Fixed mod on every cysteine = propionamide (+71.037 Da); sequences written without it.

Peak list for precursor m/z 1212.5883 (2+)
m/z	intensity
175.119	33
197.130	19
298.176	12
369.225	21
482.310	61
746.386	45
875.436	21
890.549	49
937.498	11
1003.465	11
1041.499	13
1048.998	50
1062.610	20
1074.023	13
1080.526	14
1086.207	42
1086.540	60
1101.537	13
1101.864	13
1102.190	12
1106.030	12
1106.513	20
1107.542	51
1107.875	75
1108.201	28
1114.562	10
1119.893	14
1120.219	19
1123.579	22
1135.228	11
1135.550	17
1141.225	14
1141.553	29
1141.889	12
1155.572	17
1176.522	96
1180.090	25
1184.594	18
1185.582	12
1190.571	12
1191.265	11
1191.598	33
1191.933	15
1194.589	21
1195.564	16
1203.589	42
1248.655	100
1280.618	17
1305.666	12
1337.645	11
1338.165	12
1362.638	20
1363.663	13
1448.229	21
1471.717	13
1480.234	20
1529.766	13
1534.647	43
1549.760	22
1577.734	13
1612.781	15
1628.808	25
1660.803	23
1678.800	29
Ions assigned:
175.119: y1
746.386: b6
875.436: b7
890.549: y8
1048.998: y19^2
1062.610: y10
1106.513: y20^2
1176.522: b10
1203.589: prec-H2O^2
1248.655: y12
1534.647: b14
1549.760: y15
1660.803: y16-H2O
1678.800: y16
Rank 1: VIDRFDEGEDGEGDFLVVGSIR
Conf.: 90%
Chemical formula: C105H162N28O38 | Calculated monoisotopic mass: 2423.1605 Da | Error: +0.6 ppm | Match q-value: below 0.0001 | Taxon: Homo sapiens

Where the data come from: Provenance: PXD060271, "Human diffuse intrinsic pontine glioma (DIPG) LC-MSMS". In terms of species, the sample is from Homo sapiens. Proteins were digested with trypsin. Spectra from Q Exactive HF, fragmentation method HCD.